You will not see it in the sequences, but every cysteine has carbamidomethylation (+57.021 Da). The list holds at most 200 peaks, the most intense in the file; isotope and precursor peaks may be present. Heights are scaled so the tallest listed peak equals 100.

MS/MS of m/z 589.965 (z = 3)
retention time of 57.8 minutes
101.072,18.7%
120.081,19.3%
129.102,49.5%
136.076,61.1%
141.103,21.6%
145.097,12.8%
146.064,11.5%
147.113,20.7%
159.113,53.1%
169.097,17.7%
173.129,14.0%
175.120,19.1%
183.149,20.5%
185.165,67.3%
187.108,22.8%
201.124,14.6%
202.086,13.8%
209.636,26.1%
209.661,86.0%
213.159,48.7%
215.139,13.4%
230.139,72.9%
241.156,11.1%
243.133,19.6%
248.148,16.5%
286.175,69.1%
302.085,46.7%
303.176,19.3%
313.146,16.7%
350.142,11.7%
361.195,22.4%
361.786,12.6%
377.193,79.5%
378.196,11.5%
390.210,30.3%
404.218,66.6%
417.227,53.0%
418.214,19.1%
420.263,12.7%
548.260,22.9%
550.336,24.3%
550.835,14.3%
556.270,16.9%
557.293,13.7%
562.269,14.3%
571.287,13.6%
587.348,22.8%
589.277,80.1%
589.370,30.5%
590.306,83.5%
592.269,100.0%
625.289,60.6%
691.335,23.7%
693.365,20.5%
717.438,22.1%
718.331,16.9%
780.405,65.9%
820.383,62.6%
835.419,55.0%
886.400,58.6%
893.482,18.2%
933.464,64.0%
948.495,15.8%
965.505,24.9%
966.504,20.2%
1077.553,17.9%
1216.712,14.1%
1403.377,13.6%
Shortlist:
1) NPRPCPILEVSDAGSR: good
Elemental formula: C73H122N24O25S
Calculated mass: 1766.8734 Da
Cleavages seen: 7 of 15
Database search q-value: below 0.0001
Protein: Putative hydro-lyase BSQ49_01265 (BSQ49_01265, A0A3Q8CJJ7)
Taxon: Liquorilactobacillus hordei
Observed mass: 1766.873 Da
Order not fixed by the main ion series: N1-C5, P6-I7, S11-D12, A13-S15
Assigned peaks:
592.269: y(6)
933.464: y(9)
820.383: y(8)
625.289: b(5)
835.419: b(7)
390.210: y(4)
691.335: y(7)
418.214: b(7)²⁺
175.120: y(1)
1077.553: b(9)
313.146: b(5)²⁺
948.495: b(8)

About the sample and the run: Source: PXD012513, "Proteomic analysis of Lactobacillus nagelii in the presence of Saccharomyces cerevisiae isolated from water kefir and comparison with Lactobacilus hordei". Sample details: organism: Liquorilactobacillus hordei; strain: TMW 1.1822; material: whole culture cells; treatment: none (single culture); time: 10 hour; medium: water kefir medium. Enzyme: trypsin. Which instrument and fragmentation? Q Exactive HF and HCD.